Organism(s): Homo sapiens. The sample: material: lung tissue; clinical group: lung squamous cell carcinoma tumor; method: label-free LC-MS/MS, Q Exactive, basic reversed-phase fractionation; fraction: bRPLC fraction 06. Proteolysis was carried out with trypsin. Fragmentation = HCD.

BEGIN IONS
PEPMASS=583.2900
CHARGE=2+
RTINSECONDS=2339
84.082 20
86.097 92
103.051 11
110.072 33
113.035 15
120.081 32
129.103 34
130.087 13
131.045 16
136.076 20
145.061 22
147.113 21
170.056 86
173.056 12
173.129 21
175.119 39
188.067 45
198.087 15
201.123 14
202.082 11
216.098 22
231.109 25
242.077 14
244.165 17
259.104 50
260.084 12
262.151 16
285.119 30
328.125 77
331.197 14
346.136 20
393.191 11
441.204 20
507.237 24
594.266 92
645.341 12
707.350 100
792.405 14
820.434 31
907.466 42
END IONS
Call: [+43.0058]-SGASLLSNMSR
Posterior probability: 0.90
Other possibilities: none
Molecular formula: C45H80N16O18S | Monoisotopic mass: 1164.5557 Da | Error: +8.3 ppm | Intensity explained: 71% | Protein match: Plakophilin-1 (PKP1, Q13835) | Position in protein: 614-624 | Organism: Homo sapiens | Measured neutral mass: 1164.565 Da | Stretches of unproven order: none
Assignments:
* 86.097 = Imm-L/I
* 103.051 = a1
* 131.045 = b1
* 170.056 = b2-H2O
* 173.129 = int. SL-CO
* 175.119 = y1
* 188.067 = b2
* 198.087 = int. GAS-H2O
* 201.123 = int. SL
* 202.082 = int. SN
* 216.098 = int. GAS
* 231.109 = a3
* 259.104 = b3
* 262.151 = y2
* 328.125 = b4-H2O
* 346.136 = b4
* 393.191 = y3
* 507.237 = y4
* 594.266 = y5
* 707.350 = y6
* 820.434 = y7
* 907.466 = y8